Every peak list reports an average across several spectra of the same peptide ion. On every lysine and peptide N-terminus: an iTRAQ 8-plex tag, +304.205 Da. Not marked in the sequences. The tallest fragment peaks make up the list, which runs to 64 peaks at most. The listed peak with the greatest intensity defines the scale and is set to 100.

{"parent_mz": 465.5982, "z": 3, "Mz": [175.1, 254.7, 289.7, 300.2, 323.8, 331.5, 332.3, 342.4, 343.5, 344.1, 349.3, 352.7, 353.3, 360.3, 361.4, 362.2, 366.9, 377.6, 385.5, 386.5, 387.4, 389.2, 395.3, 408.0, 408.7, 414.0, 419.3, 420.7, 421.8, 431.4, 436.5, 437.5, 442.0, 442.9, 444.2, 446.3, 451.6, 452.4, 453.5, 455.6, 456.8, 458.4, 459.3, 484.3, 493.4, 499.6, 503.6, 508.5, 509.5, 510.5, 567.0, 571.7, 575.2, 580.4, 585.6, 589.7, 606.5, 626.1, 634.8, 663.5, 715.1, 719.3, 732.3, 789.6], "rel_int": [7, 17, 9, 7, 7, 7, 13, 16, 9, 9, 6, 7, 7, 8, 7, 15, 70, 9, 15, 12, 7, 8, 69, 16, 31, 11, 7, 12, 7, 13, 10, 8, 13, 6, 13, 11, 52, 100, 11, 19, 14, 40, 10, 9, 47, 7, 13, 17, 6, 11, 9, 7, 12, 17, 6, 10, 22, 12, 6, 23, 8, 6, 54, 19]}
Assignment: GMIGPVM(ox)ITR 0.99
Elemental formula: C53[13C]7H107N16[15N]O16S2
Intensity explained: 30%
Bonds covered: 5 of 9
Protein match: Myrosinase 1 (TGG1, P37702)
Protein positions: 269-278
Taxon: Arabidopsis thaliana
Fragment annotation: 362.2 b1, 366.9 y6 2+, 389.2 y3, 395.3 y7 2+, 451.6 y8 2+, 493.4 b2, 606.5 b3, 663.5 b4, 789.6 y7

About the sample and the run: Taxon: Arabidopsis thaliana. Which fragmentation method? CID. Low-resolution MS/MS; allow 0.5 m/z on fragment masses.